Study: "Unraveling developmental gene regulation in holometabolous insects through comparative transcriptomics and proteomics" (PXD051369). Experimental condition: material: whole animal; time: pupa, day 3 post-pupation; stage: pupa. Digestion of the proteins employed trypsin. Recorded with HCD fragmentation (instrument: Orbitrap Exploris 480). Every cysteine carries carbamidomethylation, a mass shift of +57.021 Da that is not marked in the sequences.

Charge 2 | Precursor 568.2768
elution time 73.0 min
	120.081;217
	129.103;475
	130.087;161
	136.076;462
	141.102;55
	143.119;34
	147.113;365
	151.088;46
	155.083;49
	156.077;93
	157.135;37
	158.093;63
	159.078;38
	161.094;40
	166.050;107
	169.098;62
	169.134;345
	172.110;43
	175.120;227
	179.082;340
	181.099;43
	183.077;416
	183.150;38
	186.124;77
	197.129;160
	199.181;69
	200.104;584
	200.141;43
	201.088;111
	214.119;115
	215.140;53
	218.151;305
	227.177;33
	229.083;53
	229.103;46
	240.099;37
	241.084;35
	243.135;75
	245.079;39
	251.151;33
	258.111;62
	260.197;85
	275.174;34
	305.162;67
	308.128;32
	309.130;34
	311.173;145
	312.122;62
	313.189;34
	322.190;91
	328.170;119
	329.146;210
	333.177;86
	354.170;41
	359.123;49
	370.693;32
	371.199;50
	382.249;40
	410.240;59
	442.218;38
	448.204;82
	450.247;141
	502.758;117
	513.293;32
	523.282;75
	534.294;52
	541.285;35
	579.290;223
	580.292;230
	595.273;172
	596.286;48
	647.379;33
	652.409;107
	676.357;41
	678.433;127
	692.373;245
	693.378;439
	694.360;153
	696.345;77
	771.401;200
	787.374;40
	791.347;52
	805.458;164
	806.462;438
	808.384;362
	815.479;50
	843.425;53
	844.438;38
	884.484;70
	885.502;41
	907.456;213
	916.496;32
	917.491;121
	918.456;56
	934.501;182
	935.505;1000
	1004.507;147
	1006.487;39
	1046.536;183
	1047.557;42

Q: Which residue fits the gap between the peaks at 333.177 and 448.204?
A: Peak-to-peak difference 115.027; matches aspartate (D), residue mass 115.027.

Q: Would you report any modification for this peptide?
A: No modification to report.

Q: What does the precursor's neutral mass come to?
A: The value is 1134.539 Da, the product of (m/z − 1.00728) and 2.

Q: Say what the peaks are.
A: 147.113 (y1 +K) | 218.151 (y2 +A) | 333.177 (y3 +D) | 448.204 (y4 +D) | 595.273 (y5 +F) | 808.384 (y7 +NV) | 907.456 (y8 +V) | 1004.507 (y9 +P) | 502.758 (y9++) | 229.103 (b2 +MP) | 328.170 (b3 +V) | 442.218 (b4 +N) | 541.285 (b5 +V) | 129.103 (y1-H2O) | 130.087 (y1-NH3) | 200.141 (y2-H2O) | 120.081 (Imm-F)

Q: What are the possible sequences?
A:
1. MPVNVFDDAK	0.99

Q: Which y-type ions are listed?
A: y1, y2, y3, y4, y5, y7, y8 and y9.

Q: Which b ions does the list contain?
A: b2, b3, b4 and b5.

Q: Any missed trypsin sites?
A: No site was missed.

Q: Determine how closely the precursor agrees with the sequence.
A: Calculated m/z: 568.2762; error: +1.0 ppm.